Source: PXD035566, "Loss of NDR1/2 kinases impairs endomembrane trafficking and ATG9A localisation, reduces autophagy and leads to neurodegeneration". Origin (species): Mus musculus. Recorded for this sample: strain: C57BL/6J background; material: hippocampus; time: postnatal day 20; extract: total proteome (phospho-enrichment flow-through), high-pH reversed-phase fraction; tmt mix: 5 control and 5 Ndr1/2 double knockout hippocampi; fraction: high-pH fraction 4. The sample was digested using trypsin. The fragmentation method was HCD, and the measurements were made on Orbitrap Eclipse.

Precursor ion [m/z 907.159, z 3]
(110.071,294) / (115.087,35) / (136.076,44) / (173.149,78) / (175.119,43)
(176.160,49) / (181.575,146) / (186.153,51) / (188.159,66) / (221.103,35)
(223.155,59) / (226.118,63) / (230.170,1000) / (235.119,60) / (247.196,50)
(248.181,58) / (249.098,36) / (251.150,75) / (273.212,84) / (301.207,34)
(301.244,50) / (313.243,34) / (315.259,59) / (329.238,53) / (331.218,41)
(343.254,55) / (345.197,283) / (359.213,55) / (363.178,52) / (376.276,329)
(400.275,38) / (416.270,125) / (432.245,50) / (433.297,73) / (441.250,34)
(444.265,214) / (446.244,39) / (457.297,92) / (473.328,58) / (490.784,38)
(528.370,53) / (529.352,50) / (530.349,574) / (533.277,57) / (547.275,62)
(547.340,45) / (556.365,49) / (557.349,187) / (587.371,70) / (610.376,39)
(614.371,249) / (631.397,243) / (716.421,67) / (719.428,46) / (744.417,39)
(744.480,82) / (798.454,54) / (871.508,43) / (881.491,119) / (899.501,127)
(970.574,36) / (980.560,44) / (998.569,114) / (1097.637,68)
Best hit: (+229.16)-DVLGPSTVVANSDEPQHLTPGK(+229.16) - 99%
Chemical formula: C113[13C]8H197N29[15N]2O39; Calculated monoisotopic mass: 2718.4594 Da; Intensity explained: 69%; Backbone bonds with an ion: 13 of 21; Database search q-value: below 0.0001; Source protein: Oxysterol-binding protein-related protein 8 (Osbpl8, B9EJ86); Taxon: Mus musculus; Stretches of unproven order: P5-S6, A10-H17
Peak labels:
- imm. H, 110.071
- internal HL-CO, 223.155
- internal PQ, 226.118
- intact tag, 230.170
- internal HL, 251.150
- b1, 345.197
- internal PQH, 363.178
- y1, 376.276
- a2, 416.270
- y2, 433.297
- b2, 444.265
- a3, 529.352
- y3, 530.349
- b3, 557.349
- b4, 614.371
- y4, 631.397
- y5, 744.480
- b6, 798.454
- a7, 871.508
- b7-H2O, 881.491
- b7, 899.501
- a8, 970.574
- b8-H2O, 980.560
- b8, 998.569
- b9, 1097.637